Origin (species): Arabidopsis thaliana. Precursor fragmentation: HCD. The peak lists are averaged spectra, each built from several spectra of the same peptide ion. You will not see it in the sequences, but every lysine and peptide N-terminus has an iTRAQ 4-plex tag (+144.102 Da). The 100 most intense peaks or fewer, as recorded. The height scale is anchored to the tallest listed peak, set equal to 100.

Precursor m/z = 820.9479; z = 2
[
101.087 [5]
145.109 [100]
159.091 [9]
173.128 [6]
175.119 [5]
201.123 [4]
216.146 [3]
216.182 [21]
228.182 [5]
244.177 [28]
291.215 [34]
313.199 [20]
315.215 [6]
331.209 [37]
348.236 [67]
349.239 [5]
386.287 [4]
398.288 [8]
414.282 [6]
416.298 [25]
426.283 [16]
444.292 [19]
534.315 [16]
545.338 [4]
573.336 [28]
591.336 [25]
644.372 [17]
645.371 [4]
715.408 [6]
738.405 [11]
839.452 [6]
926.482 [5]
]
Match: VSIEAASTFGWGK
Probability: 99%
Monoisotopic mass: 1639.8813 Da
Intensity explained: 92%
Bond coverage: 12 of 12
Species: Arabidopsis thaliana
Order not shown by the fragments: none
Fragment matches: 145.109: cleaved tag; 159.091: immonium W; 173.128: SI-CO internal; 201.123: SI internal; 216.182: a1; 244.177: b1; 291.215: y1; 313.199: b2-H2O; 331.209: b2; 348.236: y2; 349.239: y2 isotope; 416.298: a3; 426.283: b3-H2O; 444.292: b3; 534.315: y3; 545.338: a4; 573.336: b4; 591.336: y4; 644.372: b5; 645.371: b5 isotope; 715.408: b6; 738.405: y5; 839.452: y6; 926.482: y7